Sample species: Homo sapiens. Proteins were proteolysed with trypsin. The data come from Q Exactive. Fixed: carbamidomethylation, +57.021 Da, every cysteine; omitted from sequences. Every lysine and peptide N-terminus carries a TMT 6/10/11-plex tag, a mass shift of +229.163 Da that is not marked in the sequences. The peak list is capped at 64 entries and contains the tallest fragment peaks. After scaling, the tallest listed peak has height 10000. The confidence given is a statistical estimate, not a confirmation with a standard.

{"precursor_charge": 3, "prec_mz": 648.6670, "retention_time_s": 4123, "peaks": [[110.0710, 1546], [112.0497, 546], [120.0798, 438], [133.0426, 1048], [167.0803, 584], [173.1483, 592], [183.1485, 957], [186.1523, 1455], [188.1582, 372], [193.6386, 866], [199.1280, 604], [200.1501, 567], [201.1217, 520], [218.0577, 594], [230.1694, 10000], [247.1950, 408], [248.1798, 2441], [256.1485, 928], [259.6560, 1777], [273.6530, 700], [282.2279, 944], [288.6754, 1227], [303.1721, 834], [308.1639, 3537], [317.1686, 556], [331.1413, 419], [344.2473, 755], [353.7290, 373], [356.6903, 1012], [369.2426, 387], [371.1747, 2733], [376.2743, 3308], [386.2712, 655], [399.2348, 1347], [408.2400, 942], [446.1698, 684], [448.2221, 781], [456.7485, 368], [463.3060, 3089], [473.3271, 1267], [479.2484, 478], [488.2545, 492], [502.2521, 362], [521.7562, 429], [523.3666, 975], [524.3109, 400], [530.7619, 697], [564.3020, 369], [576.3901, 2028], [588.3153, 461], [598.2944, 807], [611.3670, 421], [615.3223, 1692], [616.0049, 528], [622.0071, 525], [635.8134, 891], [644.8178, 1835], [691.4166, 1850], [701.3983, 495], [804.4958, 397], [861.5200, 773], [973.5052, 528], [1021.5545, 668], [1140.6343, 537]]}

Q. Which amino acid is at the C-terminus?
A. Lysine [K].

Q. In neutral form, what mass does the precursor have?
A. 1942.979 Da, the result of (m/z minus 1.00728) times 3.

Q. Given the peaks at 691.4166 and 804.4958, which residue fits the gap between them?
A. The gap comes to 113.0792. The residue that fits is leucine or isoleucine (L/I), residue mass 113.0841.

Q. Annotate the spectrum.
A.
mz,ion
376.27,y1
463.31,y2
576.39,y3
691.42,y4
804.50,y5
861.52,y6
1021.55,y7
386.27,b1
193.64,b1^2
273.65,b2^2
615.32,b3-H3PO4
308.16,b3-H3PO4^2
356.69,b4-H3PO4^2
521.76,b7-H3PO4^2
635.81,b9-H3PO4^2
616.00,parent-H3PO4^3
331.14,internal LCG
371.17,internal PLC
446.17,internal CGLD
133.04,imm C(cam)
230.17,whole tag

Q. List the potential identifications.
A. RCS[+79.9663]PLCGLDLSK
Confidence: secure, 99%
Not ruled out: none